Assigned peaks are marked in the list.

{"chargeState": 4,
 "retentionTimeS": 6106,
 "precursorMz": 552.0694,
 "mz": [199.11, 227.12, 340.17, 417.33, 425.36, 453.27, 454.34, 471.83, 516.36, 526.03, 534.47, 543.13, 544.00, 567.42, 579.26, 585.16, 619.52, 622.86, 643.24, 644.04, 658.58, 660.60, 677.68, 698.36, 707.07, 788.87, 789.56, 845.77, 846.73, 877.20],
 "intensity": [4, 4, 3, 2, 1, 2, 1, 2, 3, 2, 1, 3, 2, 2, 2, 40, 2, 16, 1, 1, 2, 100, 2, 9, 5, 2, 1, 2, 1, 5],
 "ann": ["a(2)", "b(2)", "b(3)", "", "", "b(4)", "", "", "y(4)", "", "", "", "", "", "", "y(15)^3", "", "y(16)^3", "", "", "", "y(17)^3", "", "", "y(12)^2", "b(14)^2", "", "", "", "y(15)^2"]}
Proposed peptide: ILLIPKDPNDDKDVIVEIR, probability 0.99
Elemental formula: C99H169N25O31; Calculated mass: 2204.2416 Da; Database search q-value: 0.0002; Protein: Peptide chain release factor 1 (prfA, A6QIW2); Location: 97-115; Species: Staphylococcus aureus

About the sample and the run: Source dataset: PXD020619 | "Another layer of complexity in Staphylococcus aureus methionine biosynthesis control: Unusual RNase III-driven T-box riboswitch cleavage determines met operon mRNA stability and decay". Species: Staphylococcus aureus subsp. aureus str. Newman. The protease used was trypsin. Fragmentation: CID. Low-resolution MS/MS; allow 0.5 m/z on fragment masses.